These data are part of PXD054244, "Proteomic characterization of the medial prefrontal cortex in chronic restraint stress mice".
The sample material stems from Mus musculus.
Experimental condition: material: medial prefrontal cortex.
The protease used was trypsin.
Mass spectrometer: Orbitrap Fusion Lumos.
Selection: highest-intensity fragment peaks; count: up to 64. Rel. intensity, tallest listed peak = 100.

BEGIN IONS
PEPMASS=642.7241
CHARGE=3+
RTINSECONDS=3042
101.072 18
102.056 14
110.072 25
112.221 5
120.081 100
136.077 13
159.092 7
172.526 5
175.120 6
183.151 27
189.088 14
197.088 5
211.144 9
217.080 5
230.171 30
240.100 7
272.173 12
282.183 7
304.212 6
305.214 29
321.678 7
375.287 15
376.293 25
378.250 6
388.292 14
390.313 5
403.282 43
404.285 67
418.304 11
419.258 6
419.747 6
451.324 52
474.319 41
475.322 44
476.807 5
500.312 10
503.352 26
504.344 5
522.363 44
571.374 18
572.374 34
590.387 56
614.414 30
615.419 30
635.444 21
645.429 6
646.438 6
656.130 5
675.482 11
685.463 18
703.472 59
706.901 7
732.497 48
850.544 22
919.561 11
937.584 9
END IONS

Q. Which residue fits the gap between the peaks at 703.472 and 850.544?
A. Here the gap is 147.072, a match for phenylalanine (F) with its residue mass of 147.068.

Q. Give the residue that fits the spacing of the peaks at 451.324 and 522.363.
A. The separation is 71.039, consistent with alanine (A) at residue mass 71.037.

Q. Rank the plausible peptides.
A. [+304.2071]-VVSLFSEQPLAK[+304.2071], 99%

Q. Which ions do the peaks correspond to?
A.
y1 +K[+304.2071]: 451.324
y2 +A: 522.363
y3 +L: 635.444
y4 +P: 732.497
b1 +[+304.2071]-V: 404.285
b2 +V: 503.352
b3 +S: 590.387
b4 +L: 703.472
b5 +F: 850.544
b6 +S: 937.584
b3-H2O: 572.374
b4-H2O: 685.463
b6-H2O: 919.561
a1: 376.293
a4: 675.482
internal-PL-CO: 183.151
internal-PL: 211.144
internal-PLA: 282.183
Q immonium: 101.072
E immonium: 102.056
F immonium: 120.081
intact tag: 305.214

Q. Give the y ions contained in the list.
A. y1, y2, y3 and y4.